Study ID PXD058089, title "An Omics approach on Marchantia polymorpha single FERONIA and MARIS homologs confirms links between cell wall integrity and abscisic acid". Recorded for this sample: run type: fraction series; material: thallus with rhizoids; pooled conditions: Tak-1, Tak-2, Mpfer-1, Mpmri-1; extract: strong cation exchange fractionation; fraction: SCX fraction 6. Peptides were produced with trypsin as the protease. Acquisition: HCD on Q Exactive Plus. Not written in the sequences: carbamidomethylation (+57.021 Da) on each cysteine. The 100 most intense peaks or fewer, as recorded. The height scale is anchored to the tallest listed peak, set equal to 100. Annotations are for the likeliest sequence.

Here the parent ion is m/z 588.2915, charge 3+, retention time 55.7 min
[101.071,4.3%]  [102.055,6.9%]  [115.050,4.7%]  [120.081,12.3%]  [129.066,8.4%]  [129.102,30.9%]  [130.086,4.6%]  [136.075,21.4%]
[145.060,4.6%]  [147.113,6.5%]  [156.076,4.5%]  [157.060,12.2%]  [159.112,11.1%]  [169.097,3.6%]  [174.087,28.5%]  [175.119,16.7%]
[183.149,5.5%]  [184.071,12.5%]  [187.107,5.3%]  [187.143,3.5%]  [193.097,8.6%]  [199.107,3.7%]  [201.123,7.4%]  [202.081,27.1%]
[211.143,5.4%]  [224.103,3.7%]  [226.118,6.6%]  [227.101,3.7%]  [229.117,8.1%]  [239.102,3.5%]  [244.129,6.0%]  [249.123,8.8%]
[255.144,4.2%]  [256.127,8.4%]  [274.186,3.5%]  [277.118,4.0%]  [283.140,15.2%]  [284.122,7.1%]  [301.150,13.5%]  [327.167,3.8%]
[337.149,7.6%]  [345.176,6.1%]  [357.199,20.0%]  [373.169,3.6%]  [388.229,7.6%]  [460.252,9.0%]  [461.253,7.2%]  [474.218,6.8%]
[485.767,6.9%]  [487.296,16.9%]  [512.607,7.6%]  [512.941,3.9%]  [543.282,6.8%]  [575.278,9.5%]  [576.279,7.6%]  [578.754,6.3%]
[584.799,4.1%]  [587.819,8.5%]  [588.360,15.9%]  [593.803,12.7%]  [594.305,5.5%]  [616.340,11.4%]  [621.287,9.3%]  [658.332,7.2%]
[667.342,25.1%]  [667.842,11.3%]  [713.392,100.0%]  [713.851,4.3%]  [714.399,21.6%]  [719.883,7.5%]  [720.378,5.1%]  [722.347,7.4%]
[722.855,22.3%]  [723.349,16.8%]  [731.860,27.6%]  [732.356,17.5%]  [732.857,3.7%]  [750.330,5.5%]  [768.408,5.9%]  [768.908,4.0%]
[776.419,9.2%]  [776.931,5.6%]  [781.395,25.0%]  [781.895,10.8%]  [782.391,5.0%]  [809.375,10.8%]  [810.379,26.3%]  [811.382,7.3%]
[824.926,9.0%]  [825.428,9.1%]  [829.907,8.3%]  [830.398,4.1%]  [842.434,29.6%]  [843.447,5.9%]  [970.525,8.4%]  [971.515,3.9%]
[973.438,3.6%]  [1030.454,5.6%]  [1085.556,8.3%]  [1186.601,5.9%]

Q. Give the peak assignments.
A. 175.119 -> y1; 274.186 -> y2; 388.229 -> y3; 487.296 -> y4; 616.340 -> y5; 713.392 -> y6; 357.199 -> y6^2+; 842.434 -> y7; 970.525 -> y8; 485.767 -> y8^2+; 1085.556 -> y9; 543.282 -> y9^2+; 1186.601 -> y10; 593.803 -> y10^2+; 667.342 -> y11^2+; 731.860 -> y12^2+; 781.395 -> y13^2+; 202.081 -> b2; 301.150 -> b3; 584.799 -> y10-H2O^2+; 658.332 -> y11-H2O^2+; 722.855 -> y12-H2O^2+; 184.071 -> b2-H2O; 283.140 -> b3-H2O; 284.122 -> b3-NH3; 174.087 -> a2; 159.112 -> internal SV-CO; 169.097 -> internal SV-H2O; 187.107 -> internal SV; 199.107 -> internal EP-CO; 201.123 -> internal VE-CO; 227.101 -> internal EP; 229.117 -> internal VE; 244.129 -> internal DK; 249.123 -> internal FT; 277.118 -> internal EF; 327.167 -> internal TDK-H2O; 345.176 -> internal TDK; 373.169 -> internal DKE; 474.218 -> internal TDKE; 102.055 -> Imm-E; 120.081 -> Imm-F; 594.305 -> y10^2+ isotope; 667.842 -> y11^2+ isotope; 714.399 -> y6 isotope; 732.356 -> y12^2+ isotope; 732.857 -> y12^2+ 2nd isotope; 781.895 -> y13^2+ isotope; 782.391 -> y13^2+ 2nd isotope

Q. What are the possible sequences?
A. NSVEFTDKEPEVNVR
How sure: 0.99

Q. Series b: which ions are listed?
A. b2 and b3.

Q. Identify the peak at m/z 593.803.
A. The signal at m/z 593.803 is annotated y10^2+: the last 10 residues (TDKEPEVNVR), charge 2+.

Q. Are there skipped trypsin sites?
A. 1, C-terminal to K8.

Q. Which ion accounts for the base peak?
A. For m/z 713.392, the assignment is y6: the last 6 residues (PEVNVR), charge 1+.